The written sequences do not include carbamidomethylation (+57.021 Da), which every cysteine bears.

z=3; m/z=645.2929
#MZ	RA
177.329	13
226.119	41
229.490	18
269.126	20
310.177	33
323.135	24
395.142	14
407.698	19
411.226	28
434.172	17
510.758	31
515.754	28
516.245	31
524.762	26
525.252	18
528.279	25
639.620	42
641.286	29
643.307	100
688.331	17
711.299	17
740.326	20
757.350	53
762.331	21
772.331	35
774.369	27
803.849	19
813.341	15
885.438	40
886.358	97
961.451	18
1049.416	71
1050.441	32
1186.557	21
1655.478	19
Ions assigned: y2 +YK 310.177, y3 +T 411.226, y5 +DD 641.286, y6 +M 772.331, y7 +N 886.358, y8 +Y 1049.416, b4 528.279, b5 +D 643.307, b6 +N 757.350, b7 +K 885.438, b8²⁺ +Y 524.762, b12²⁺ 762.331, b2-NH3 269.126, b6-NH3 740.326, b8-H2O²⁺ 515.754, b8-NH3²⁺ 516.245, b13-H2O²⁺ 803.849, precursor-NH3³⁺ 639.620
Top candidate: ERIEDNKYNMDDTYK, probability 0.99
Modified residues: none
Mass error: +2.3 ppm
Matched intensity: 67%

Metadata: Sample conditions: organism: Plasmodium falciparum; strain: NF54; extract: streptavidin pull-down of biotinylated proteins; method: nanoLC-MS/MS Orbitrap Exploris 480 DDA positive mode. Digestion enzyme: trypsin. Ion dissociation was performed by HCD.